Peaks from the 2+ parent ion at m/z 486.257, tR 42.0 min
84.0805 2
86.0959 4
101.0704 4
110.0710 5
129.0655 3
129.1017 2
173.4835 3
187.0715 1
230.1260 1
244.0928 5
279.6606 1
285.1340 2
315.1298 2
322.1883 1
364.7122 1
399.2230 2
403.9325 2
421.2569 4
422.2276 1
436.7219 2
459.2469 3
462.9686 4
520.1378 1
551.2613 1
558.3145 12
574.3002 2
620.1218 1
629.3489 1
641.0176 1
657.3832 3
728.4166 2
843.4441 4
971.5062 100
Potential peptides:
1. GADAVHFRV (confident)
Mods: none
Theoretical neutral mass: 970.4985 Da
Matched intensity: 81%
Protein: HEAT repeat-containing protein 1 (HEATR1, Q9H583)
Position in protein: 839-847
Taxon: Homo sapiens
Observed mass: 970.499 Da
Stretches of unproven order: G1-A2, F7-V9
What each peak is:
421.2569: y3
558.3145: y4
279.6606: y4²⁺
657.3832: y5
728.4166: y6
364.7122: y6²⁺
843.4441: y7
422.2276: y7²⁺
129.0655: b2
244.0928: b3
315.1298: b4
551.2613: b6
101.0704: a2
971.5062: p
110.0710: immonium H

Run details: The biological source of the sample is Homo sapiens. The sample: run type: fraction series; strain: SK-N-MC expressing HLA-A*02:01; material: cells; health: Ewing sarcoma; treatment: untreated; extract: HLA class I peptides (bb7.2 immunoprecipitation); fraction: 9. No protease digestion was performed before the peptides were measured. What were the spectra measured on? Orbitrap Fusion.